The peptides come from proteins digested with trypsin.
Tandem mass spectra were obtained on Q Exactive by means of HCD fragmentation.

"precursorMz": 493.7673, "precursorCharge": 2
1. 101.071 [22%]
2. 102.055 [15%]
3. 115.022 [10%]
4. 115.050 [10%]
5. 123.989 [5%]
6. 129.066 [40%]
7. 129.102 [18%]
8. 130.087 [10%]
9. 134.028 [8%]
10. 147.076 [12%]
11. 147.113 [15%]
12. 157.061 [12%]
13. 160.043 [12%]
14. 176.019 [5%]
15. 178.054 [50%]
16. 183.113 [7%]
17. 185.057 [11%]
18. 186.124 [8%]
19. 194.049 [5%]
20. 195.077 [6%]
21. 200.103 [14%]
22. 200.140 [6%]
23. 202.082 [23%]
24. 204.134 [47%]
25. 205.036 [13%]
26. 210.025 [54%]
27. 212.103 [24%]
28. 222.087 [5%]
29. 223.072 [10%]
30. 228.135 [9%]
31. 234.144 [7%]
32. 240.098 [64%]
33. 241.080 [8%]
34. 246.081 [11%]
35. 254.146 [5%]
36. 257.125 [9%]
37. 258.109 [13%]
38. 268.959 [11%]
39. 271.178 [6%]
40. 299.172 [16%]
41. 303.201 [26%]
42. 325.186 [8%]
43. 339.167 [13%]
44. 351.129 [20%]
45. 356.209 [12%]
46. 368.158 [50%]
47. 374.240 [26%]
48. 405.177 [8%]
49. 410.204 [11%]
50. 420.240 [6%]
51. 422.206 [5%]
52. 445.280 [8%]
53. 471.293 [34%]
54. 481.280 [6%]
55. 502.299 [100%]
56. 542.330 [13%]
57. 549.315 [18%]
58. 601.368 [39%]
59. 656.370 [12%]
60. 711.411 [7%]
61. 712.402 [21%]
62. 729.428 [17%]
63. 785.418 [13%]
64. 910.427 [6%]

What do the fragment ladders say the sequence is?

A precursor at m/z 493.7673 with charge 2+ means a neutral mass of 985.520 Da.

We read the y series from the C-terminus, starting from water plus a proton (19.018):
y1 147.113: +128.095 = K
y2 204.134: +57.021 = G
y3 303.201: +99.067 = V
y4 374.240: +71.039 = A
y5 445.280: +71.040 = A
y6 502.299: +57.019 = G
y7 601.368: +99.069 = V
y8 729.428: +128.060 = Q
From the last y ion to the whole peptide (MH+): 257.10 = possibly A + W, or C(+57.02) + P, or E + Q (order not shown)

Together the steps give [257.10 Da]QVGAAVGK, with each open stretch written as its mass.

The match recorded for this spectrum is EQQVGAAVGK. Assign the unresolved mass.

257.10 Da is EQ, whose residues add up to 257.101.
The whole peptide comes to 985.519 Da, against 985.520 measured.

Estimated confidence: 99%
Peak identities: 101.071 imm(Q); 102.055 a1; 129.066 int GA; 129.102 y1-H2O; 130.087 y1-NH3; 147.113 y1; 186.124 y2-H2O; 200.103 int GAA; 200.140 int QV-CO; 204.134 y2; 228.135 int QV; 240.098 b2-H2O; 241.080 b2-NH3; 257.125 int QQ; 258.109 b2; 299.172 int VGAA; 303.201 y3; 368.158 b3-H2O; 374.240 y4; 445.280 y5; 502.299 y6; 601.368 y7; 712.402 y8-NH3; 729.428 y8
Further peaks fit a co-eluting peptide: SNENAPNIK (2+, m/z 493.75): 202.082 b2; 471.293 y4; 542.330 y5; 656.370 y6; 785.418 y7